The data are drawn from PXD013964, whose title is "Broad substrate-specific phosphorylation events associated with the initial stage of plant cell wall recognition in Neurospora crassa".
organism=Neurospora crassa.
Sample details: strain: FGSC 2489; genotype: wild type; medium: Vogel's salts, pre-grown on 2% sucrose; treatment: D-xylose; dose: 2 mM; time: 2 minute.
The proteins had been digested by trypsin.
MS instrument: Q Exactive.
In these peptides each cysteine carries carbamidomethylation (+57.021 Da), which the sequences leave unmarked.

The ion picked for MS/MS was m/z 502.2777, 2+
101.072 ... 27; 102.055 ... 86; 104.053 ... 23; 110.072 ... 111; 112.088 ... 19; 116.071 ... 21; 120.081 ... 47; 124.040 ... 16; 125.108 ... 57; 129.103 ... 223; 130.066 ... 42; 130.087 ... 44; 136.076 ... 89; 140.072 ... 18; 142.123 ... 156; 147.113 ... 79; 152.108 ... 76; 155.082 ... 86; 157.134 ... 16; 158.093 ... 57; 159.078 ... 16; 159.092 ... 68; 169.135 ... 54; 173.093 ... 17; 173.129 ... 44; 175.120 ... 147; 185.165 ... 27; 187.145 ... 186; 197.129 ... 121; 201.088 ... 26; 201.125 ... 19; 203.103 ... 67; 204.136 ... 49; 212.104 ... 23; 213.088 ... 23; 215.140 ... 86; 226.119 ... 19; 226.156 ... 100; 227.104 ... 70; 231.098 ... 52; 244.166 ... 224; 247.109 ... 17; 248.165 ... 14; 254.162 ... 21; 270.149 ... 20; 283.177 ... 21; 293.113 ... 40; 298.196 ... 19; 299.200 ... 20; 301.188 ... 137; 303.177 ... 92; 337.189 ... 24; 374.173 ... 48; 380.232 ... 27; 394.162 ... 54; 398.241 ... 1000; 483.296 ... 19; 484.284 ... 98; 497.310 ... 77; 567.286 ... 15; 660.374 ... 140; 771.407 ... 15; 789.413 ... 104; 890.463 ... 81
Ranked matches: {"LTEYVPGPK": "confident"}
Formula: C47H74N10O14
Theoretical neutral mass: 1002.5386 Da
Mass error: +2.2 ppm
Matched intensity: 65%
Backbone bonds with an ion: 8 of 8
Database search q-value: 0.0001
From protein: CENP-V/GFA domain-containing protein (NCU04342, Q7RX34)
Protein positions: 73-81
Protein's organism: Neurospora crassa
What each peak is:
101.072 ... 27 (none); 102.055 ... 86 (imm E); 104.053 ... 23 (none); 110.072 ... 111 (none); 112.088 ... 19 (none); 116.071 ... 21 (none); 120.081 ... 47 (none); 124.040 ... 16 (none); 125.108 ... 57 (none); 129.103 ... 223 (y1-H2O); 130.066 ... 42 (none); 130.087 ... 44 (y1-NH3); 136.076 ... 89 (imm Y); 140.072 ... 18 (none); 142.123 ... 156 (none); 147.113 ... 79 (y1); 152.108 ... 76 (none); 155.082 ... 86 (internal PG); 157.134 ... 16 (none); 158.093 ... 57 (none); 159.078 ... 16 (none); 159.092 ... 68 (none); 169.135 ... 54 (none); 173.093 ... 17 (none); 173.129 ... 44 (none); 175.120 ... 147 (none); 185.165 ... 27 (none); 187.145 ... 186 (a2); 197.129 ... 121 (b2-H2O); 201.088 ... 26 (none); 201.125 ... 19 (none); 203.103 ... 67 (internal TE-CO); 204.136 ... 49 (none); 212.104 ... 23 (none); 213.088 ... 23 (internal TE-H2O); 215.140 ... 86 (b2); 226.119 ... 19 (none); 226.156 ... 100 (y2-H2O); 227.104 ... 70 (none); 231.098 ... 52 (internal TE); 244.166 ... 224 (y2); 247.109 ... 17 (none); 248.165 ... 14 (none); 254.162 ... 21 (none); 270.149 ... 20 (none); 283.177 ... 21 (y3-H2O); 293.113 ... 40 (internal EY); 298.196 ... 19 (none); 299.200 ... 20 (none); 301.188 ... 137 (y3); 303.177 ... 92 (none); 337.189 ... 24 (none); 374.173 ... 48 (none); 380.232 ... 27 (y4-H2O); 394.162 ... 54 (internal TEY); 398.241 ... 1000 (y4); 483.296 ... 19 (none); 484.284 ... 98 (none); 497.310 ... 77 (y5); 567.286 ... 15 (none); 660.374 ... 140 (y6); 771.407 ... 15 (y7-H2O); 789.413 ... 104 (y7); 890.463 ... 81 (y8)